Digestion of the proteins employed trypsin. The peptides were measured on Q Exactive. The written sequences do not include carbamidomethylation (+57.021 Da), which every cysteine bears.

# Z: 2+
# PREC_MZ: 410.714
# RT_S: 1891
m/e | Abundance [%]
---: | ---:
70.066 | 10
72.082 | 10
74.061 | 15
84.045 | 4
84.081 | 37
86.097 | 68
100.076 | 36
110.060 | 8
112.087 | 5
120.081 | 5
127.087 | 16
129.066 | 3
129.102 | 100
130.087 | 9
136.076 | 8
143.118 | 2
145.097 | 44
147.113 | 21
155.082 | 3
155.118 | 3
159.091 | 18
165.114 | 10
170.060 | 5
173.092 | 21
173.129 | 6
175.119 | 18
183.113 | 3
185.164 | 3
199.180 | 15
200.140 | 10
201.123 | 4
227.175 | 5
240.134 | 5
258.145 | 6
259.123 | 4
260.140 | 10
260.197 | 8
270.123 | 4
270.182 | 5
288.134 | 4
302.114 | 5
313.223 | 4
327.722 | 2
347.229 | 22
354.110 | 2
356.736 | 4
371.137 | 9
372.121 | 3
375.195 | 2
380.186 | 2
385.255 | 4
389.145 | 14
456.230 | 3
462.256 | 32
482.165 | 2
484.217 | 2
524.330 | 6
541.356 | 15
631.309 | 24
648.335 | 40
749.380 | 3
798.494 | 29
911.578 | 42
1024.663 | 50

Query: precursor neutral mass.
819.413 Da, where the mass equals 2 times (m/z − 1.00728).

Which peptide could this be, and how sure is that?
- ATWDSIK: very strong

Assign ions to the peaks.
147.113 = y1, 260.197 = y2, 347.229 = y3, 462.256 = y4, 648.335 = y5, 749.380 = y6, 375.195 = y6^2+, 173.092 = b2, 129.102 = y1-H2O, 130.087 = y1-NH3, 631.309 = y5-NH3, 155.082 = b2-H2O, 145.097 = a2, 371.137 = int. WDS-H2O, 389.145 = int. WDS, 74.061 = T immonium, 84.081 = K-NH3 immonium, 86.097 = L/I immonium, 159.091 = W immonium

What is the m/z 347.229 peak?
That peak, m/z 347.229, is y3: the last 3 residues (SIK), charge 1+.

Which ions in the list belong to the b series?
b2.

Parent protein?
Mitochondrial outer membrane protein porin (POR1, P83781), residues 206 to 212.

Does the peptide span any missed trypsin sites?
No site was missed.